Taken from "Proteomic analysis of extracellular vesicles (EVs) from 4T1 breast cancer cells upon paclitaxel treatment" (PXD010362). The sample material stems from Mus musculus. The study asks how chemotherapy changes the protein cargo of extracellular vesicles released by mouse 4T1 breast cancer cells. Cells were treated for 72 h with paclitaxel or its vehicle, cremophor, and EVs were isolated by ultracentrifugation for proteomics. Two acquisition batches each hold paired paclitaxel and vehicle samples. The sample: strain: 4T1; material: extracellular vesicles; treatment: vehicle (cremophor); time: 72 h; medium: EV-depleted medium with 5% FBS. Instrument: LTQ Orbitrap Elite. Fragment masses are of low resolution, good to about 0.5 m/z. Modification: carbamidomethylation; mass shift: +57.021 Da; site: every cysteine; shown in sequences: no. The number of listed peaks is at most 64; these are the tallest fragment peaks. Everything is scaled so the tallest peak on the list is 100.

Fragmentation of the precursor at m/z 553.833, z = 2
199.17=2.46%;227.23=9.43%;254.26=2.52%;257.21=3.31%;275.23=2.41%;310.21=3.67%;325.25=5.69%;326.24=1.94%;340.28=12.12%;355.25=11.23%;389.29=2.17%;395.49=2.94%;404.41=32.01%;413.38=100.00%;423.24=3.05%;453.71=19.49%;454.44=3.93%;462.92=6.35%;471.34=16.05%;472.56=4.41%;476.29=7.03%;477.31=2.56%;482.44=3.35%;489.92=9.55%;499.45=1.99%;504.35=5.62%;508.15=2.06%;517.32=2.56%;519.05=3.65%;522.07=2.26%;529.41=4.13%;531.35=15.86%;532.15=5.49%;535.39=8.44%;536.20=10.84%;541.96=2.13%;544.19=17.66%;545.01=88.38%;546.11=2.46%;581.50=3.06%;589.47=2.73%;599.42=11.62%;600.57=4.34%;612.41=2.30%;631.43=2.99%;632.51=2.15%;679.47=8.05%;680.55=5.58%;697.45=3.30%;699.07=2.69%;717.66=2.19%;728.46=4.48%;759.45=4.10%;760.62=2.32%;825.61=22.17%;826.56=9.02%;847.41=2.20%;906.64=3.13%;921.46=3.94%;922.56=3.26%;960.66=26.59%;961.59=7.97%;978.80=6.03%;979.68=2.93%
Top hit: [-17.0265]-QAVPEKPVKK
How sure: 0.99
Molecular formula: C51H87N13O14; Monoisotopic mass: 1105.6495 Da; From protein: Activated RNA polymerase II transcriptional coactivator p15 (Sub1, P11031); Position in protein: 30-39; Organism: Mus musculus; Precursor neutral mass: 1105.651 Da; Stretches of unproven order: Q1-V3, P7-V8
Labelled peaks: 254.26 a3; 257.21 y2-H2O; 275.23 y2; 404.41 y7-H2O++; 413.38 y7++; 471.34 y4; 508.15 b5; 545.01 prec-H2O++; 599.42 y5; 600.57 y5 iso1; 728.46 y6; 825.61 y7; 826.56 y7 iso1; 906.64 y8-H2O; 960.66 b9; 961.59 b9 iso1